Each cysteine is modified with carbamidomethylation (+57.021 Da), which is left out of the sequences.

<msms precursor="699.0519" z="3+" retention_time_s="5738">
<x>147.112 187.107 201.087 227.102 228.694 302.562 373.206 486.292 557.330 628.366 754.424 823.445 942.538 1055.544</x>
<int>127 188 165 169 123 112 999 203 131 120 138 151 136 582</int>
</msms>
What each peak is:
147.112,y1
373.206,y3
187.107,y3(2+)
486.292,y4
557.330,y5
628.366,y6
754.424,b8
1055.544,b11
823.445,b9-18
201.087,int. AE
227.102,int. PE
Proposed peptide: VRGAIADASVDVAELAALPEK
How sure: 90%
Modifications: none
Cleavages seen: 7 of 20
Precursor neutral mass: 2094.134 Da
Order taken from the database: V1-A8, S9-D11, V12-L15, P19-E20

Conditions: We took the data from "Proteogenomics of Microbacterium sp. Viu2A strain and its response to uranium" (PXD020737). Sample origin: Microbacterium sp. The sample: strain: Viu2A. Digest: trypsin. Source instrument: Q Exactive HF.